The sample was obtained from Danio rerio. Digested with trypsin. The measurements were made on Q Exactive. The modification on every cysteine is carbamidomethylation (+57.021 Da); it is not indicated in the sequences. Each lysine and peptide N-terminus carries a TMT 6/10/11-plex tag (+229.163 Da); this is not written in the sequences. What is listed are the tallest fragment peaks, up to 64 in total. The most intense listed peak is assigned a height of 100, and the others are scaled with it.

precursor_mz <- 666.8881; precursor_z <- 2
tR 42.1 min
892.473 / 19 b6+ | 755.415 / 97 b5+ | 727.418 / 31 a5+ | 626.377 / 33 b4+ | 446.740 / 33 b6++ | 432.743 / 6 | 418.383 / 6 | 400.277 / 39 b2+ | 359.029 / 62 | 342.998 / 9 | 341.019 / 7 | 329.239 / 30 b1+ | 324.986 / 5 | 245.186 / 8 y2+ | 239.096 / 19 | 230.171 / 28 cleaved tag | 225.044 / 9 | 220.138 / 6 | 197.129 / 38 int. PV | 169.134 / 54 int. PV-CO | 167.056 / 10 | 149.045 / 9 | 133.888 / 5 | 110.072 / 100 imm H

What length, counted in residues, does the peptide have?
10 amino acid residues.

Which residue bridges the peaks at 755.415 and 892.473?
Peak-to-peak difference 137.058; matches histidine (H), residue mass 137.059.

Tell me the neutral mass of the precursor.
1331.762 Da = 2 × (m/z − 1.00728).

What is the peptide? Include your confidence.
VAPEEHPVLL [99%]